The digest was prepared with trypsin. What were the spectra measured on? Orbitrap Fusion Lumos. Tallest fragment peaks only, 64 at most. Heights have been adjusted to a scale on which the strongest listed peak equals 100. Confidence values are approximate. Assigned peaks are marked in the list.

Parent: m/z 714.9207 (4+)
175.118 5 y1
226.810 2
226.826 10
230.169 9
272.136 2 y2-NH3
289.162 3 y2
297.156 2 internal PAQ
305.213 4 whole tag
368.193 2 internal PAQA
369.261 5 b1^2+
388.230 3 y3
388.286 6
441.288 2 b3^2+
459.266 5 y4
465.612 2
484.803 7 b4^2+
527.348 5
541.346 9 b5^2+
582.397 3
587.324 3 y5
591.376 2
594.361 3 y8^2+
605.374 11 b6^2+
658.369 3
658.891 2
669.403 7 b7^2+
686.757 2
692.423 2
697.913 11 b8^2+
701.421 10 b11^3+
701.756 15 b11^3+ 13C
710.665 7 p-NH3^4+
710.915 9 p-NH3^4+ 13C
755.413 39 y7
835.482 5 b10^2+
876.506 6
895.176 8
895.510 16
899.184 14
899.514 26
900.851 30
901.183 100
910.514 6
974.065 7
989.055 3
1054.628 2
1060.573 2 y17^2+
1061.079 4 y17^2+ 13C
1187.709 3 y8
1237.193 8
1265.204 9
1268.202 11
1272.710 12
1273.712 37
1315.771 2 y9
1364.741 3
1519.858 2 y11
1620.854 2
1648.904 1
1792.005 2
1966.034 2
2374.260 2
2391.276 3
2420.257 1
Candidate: (tmtpro)-K(tmtpro)GSSLQQGFQK(tmtpro)PAQAVNR
How sure: 0.99
Elemental formula: C107[13C]21H213N31[15N]6O35
Calculated mass: 2855.6551 Da
Intensity explained: 34%
Bond coverage: 15 of 17
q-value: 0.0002
Order not shown by the fragments: G2-S3, P12-A13